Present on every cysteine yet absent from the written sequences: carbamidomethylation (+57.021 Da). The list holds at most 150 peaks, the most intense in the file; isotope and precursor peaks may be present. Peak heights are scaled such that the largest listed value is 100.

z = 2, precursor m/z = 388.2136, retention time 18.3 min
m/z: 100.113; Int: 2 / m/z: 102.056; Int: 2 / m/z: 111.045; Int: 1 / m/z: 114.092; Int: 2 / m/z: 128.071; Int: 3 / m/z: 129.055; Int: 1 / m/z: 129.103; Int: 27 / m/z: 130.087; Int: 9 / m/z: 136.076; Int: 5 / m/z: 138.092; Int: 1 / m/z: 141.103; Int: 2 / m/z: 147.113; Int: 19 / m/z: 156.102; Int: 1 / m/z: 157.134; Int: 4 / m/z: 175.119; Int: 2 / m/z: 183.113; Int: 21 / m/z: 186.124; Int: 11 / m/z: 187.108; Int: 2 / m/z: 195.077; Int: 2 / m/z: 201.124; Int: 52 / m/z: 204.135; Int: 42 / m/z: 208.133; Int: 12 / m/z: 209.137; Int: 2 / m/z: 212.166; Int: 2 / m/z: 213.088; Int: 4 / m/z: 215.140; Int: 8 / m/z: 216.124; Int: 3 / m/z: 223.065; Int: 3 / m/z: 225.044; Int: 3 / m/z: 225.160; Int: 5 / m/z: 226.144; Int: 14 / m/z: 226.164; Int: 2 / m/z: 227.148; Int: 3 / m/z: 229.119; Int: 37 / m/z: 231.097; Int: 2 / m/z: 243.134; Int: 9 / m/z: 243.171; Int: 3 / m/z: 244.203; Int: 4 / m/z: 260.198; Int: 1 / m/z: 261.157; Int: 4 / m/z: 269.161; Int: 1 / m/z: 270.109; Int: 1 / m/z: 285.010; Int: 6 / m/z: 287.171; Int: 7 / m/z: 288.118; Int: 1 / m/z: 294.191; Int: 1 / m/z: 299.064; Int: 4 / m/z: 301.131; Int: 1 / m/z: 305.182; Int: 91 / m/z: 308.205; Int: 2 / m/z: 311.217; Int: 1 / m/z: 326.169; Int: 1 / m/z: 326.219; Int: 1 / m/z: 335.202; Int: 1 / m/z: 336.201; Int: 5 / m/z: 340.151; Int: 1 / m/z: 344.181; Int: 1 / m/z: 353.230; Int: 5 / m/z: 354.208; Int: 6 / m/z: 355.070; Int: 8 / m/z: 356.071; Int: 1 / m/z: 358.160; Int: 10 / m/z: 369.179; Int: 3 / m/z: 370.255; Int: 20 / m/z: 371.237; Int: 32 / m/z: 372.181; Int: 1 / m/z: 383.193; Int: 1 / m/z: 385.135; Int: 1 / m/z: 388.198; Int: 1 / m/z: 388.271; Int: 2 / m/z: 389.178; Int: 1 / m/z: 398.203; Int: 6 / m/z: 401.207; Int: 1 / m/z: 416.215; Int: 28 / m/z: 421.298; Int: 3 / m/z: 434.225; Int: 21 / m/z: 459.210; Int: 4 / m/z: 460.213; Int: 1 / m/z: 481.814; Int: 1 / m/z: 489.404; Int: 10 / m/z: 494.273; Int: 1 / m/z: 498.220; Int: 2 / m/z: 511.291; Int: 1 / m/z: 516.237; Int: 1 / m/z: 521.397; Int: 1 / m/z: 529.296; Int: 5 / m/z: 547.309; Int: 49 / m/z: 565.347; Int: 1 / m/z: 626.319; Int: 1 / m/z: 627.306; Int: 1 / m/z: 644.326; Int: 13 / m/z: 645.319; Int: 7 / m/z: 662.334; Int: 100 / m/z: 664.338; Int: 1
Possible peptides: {"IDLETGK": "99%"}
Precursor error: +0.4 ppm; Matched intensity: 69%; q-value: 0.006; From protein: 40S ribosomal protein S4 (ACA1_097000, L8GJ32); Taxon: Acanthamoeba castellanii; Precursor neutral mass: 774.413 Da
Assignments: 662.334 is y6, 305.182 is y3, 201.124 is a2, 547.309 is y5, 204.135 is y2, 229.119 is b2, 416.215 is y4-H2O, 129.103 is y1-H2O, 434.225 is y4, 147.113 is y1, 644.326 is y6-H2O, 186.124 is y2-H2O, 358.160 is int(DLE), 130.087 is y1-NH3, 243.134 is int(LE), 215.140 is int(LE-CO), 287.171 is y3-H2O, 529.296 is y5-H2O, 213.088 is int(ET-H2O), 459.210 is int(DLET), 187.108 is y2-NH3, 102.056 is E immonium, 231.097 is int(ET), 270.109 is int(ETG-H2O), 340.151 is int(DLE-H2O), 344.181 is int(LET), 288.118 is int(ETG), 326.169 is int(LET-H2O), 401.207 is int(LETG), 460.213 is int(DLET) M+1

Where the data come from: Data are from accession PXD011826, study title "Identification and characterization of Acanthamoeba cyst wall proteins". Origin (species): Acanthamoeba castellanii str. Neff. Conditions of this sample: strain: Neff; material: purified mature cyst walls. Cleaved with trypsin.